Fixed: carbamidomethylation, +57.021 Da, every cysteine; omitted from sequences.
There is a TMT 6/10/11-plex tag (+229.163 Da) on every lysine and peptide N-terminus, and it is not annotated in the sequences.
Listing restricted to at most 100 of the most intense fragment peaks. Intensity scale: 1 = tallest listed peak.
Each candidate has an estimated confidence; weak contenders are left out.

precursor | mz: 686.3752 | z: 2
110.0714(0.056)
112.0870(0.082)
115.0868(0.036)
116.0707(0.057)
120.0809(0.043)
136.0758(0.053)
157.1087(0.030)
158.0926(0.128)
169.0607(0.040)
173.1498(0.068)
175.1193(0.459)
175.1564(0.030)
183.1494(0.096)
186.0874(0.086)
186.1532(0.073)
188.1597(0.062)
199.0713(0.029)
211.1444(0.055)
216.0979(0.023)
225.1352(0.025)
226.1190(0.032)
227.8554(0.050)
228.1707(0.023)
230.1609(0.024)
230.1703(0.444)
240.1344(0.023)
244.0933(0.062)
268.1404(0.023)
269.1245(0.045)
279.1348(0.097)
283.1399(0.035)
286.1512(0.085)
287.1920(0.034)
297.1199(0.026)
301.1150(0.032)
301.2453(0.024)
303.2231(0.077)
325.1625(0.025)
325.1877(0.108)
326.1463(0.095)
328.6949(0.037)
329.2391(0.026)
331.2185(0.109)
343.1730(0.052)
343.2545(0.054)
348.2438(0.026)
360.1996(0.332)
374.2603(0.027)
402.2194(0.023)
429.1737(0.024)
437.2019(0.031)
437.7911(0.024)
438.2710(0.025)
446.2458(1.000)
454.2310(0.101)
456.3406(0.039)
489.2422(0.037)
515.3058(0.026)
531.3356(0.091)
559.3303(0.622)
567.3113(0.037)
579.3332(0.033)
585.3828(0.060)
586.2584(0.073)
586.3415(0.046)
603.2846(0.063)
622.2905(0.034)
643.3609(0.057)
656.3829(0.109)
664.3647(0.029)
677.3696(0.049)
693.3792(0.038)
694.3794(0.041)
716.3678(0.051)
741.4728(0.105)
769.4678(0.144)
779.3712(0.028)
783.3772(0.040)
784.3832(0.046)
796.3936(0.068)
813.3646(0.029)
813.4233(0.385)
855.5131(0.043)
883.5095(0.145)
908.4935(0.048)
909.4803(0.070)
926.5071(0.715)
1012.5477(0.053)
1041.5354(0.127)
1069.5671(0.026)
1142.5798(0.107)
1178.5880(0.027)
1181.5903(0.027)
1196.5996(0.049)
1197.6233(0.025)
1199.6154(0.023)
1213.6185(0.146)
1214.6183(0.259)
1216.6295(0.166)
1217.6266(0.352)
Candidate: TDLPLNEGQR
Estimated confidence: 99%
Elemental formula: C55[13C]4H99N16[15N]O20 | Precursor error: +0.1 ppm | Share of listed intensity explained: 67% | Cleavages seen: 9 of 9 | From protein: Phosducin-like protein 2 (PhLP2, Q8MR62) | Order not shown by the fragments: none
Fragment annotation: b2 (446.2458), y8 (926.5071), b3 (559.3303), y1 (175.1193), tag ion (230.1703), y7 (813.4233), y3 (360.1996), b6 (883.5095), b5 (769.4678), y1-NH3 (158.0926), y9 (1041.5354), b4 (656.3829), b1 (331.2185), int. PLN (325.1877), a5 (741.4728), int. PLNE (454.2310), int. LP-CO (183.1494), a3 (531.3356), int. GQ (186.0874), y2-NH3 (286.1512), imm. R-NH3 (112.0870), a1 (303.2231), y5-NH3 (586.2584), y8-NH3 (909.4803), y7-NH3 (796.3936), y5 (603.2846), int. NE (244.0933), int. LP (211.1444), b7 (1012.5477), y3-NH3 (343.1730), y6 (716.3678), precursor-H2O²⁺ (677.3696), y8-H2O (908.4935), a6 (855.5131), y4 (489.2422), int. NEG (301.1150), y1-H2O (157.1087), b8 (1069.5671), int. LPLN (438.2710), b9 (1197.6233), int. NEGQ (429.1737), int. NE-CO (216.0979)

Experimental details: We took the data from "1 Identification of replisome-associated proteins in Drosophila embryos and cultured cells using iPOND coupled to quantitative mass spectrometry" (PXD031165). Biological source: Drosophila melanogaster. Recorded for this sample: extract: iPOND streptavidin pull-down of EdU-labelled nascent chromatin; multiplexed conditions: EdU pulse and thymidine chase replicates. Digested with trypsin. Precursor fragmentation: HCD.